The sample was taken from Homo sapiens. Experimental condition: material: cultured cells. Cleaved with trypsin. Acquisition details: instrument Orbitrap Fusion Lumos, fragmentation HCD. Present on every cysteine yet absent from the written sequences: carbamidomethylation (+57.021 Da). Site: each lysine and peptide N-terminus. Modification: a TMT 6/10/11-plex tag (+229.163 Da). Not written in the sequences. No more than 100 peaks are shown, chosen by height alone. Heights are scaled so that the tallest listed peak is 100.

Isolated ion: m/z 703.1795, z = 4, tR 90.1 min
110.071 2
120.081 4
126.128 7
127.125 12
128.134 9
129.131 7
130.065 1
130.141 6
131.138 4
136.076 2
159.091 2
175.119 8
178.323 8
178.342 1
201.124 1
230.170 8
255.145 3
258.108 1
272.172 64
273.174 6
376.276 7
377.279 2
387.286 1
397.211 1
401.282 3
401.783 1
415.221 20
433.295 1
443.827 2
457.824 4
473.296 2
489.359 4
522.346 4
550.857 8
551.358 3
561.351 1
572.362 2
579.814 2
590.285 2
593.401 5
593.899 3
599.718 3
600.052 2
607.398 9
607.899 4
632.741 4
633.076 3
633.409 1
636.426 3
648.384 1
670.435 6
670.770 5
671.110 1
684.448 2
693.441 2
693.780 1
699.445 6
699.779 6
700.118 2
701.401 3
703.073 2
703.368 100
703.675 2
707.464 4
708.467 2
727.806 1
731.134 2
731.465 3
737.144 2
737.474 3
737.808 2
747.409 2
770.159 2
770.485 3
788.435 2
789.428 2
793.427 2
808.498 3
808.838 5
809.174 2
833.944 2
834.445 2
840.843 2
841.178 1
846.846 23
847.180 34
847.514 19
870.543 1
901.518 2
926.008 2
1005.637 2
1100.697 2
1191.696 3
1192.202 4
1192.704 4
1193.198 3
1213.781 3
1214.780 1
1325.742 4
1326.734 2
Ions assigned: reporter ion (126.128); reporter ion (127.125); reporter ion (128.134); reporter ion (129.131); reporter ion (130.141); reporter ion (131.138); y1 (175.119); internal-LS (201.124); cleaved tag (230.170); y2-NH3 (255.145); y2 (272.172); y2 13C (273.174); b3(2+) (401.282); b3(2+) 13C (401.783); b4(2+) (457.824); b5(2+) (522.346); b6(2+) (550.857); b6(2+) 13C (551.358); b10(3+) (599.718); b10(3+) 13C (600.052); b7(2+) (607.398); b7(2+) 13C (607.899); b11(3+) (632.741); b11(3+) 13C (633.076); b11(3+) 13C2 (633.409); b12(3+) (670.435); b12(3+) 13C (670.770); b12(3+) 13C2 (671.110); b13(3+) (699.445); b13(3+) 13C (699.779); b13(3+) 13C2 (700.118); b14(3+) (737.144); b14(3+) 13C (737.474); b14(3+) 13C2 (737.808); b15(3+) (770.159); b16(3+) (808.498); b16(3+) 13C (808.838); b16(3+) 13C2 (809.174); b17(3+) (846.846); b17(3+) 13C (847.180); b17(3+) 13C2 (847.514); b6 (1100.697); b7 (1213.781); b7 13C (1214.780)
Call: TKLIEGLPEKVLSLVDDPR
Est. probability: 99%
Mods: only the fixed ones; Chemical formula: C119[13C]12H224N27[15N]3O36; Share of listed intensity explained: 56%; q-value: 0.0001; Species: Homo sapiens; Measured neutral mass: 2808.689 Da; Residues whose order the peaks leave open: T1-L3, P8-K10